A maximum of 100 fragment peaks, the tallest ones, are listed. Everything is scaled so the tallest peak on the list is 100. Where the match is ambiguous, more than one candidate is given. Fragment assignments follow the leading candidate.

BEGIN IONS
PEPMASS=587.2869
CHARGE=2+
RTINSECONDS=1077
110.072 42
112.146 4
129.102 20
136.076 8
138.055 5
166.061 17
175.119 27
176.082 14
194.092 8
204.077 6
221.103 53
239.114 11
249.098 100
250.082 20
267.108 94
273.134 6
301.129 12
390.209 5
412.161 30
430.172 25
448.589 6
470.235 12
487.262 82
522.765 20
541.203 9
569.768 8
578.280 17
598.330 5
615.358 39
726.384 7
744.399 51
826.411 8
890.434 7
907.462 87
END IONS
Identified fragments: 175.119 y1; 390.209 y3; 487.262 y4; 615.358 y5; 744.399 y6; 907.462 y7; 522.765 y8++; 267.108 b2; 430.172 b3; 470.235 y4-NH3; 598.330 y5-NH3; 726.384 y6-H2O; 890.434 y7-NH3; 249.098 b2-H2O; 412.161 b3-H2O; 541.203 b4-H2O; 239.114 a2; 578.280 precursor-H2O++; 273.134 int HY-CO; 301.129 int HY; 110.072 Imm-H; 136.076 Imm-Y
Matches: {"EHYEKPSQR": "high, 99%"}
Precursor error: +1.5 ppm
Share of listed intensity explained: 80%
Bond coverage: 7 of 8
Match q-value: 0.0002
Source protein: Small ribosomal subunit protein bS21 (rpsU, Q31MB5)
Organism: Synechococcus elongatus
Measured neutral mass: 1172.559 Da
Stretches of unproven order: S7-Q8

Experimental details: In terms of species, the sample is from Synechococcus elongatus PCC 7942 = FACHB-805. The sample: strain: PCC 7942; material: isolated thylakoid membranes; genotype: wild type; medium: BG11; treatment: growth light (40 µmol photons m-2 s-1); time: 14 days. Proteolytic enzyme: trypsin. The mass spectrometer was Q Exactive.